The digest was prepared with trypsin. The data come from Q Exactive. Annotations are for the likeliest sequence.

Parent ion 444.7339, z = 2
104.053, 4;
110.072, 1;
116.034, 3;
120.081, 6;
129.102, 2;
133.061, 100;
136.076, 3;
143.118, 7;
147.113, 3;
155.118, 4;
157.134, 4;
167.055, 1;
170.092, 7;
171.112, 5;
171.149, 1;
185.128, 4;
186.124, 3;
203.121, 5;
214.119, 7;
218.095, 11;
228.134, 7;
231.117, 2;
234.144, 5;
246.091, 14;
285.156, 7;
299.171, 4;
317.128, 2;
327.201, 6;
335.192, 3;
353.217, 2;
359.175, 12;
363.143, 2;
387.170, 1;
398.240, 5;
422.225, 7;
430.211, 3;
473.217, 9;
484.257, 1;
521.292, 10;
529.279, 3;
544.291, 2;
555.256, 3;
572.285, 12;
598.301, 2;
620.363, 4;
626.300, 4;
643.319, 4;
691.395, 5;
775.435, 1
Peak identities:
- 133.061: y1
- 246.091: b2
- 359.175: b3
- 473.217: b4
- 572.285: b5
- 643.319: b6
- 116.034: y1-NH3
- 228.134: y2-H2O
- 299.171: y3-H2O
- 398.240: y4-H2O
- 555.256: b5-NH3
- 626.300: b6-NH3
- 218.095: a2
- 544.291: a5
- 143.118: int. VA-CO
- 157.134: int. AL-CO
- 171.112: int. VA
- 185.128: int. AL
- 186.124: int. NV-CO
- 214.119: int. NV
- 285.156: int. NVA
- 327.201: int. INV
- 104.053: M immonium
Putative peptide: NMINVALN (0.99)
Mods: none
Molecular formula: C37H65N11O12S
Matched intensity: 73%
Backbone bonds with an ion: 6 of 7
Observed mass: 887.453 Da
Specificity: one end was not made by the enzyme
Residues the ladder does not order: N1-M2